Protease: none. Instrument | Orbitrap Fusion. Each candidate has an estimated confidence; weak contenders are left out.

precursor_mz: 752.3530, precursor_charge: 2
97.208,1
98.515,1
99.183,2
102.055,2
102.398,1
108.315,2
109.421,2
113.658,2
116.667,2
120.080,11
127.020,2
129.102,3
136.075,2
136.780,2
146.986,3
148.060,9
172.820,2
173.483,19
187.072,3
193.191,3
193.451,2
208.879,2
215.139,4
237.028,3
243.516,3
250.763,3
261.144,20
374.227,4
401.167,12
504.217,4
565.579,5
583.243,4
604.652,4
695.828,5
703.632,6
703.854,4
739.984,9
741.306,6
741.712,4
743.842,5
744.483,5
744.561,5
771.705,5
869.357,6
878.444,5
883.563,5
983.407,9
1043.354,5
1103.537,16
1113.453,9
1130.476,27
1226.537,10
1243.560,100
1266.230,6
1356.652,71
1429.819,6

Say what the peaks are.
b11 (1243.56), b12 (1356.65), b10 (1130.48), y2 (261.14), y9 (1103.54), b4 (401.17), F immonium (120.08), b11-NH3 (1226.54), b10-NH3 (1113.45), y1 (148.06), b9 (983.41), b7 (741.31), b8 (869.36), precursor-NH3++ (743.84), int PENQN (583.24), y3 (374.23), int NQNF (504.22), b2 (187.07), E immonium (102.06)

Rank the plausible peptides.
ADVDPENQNFLLE
Probability: 99%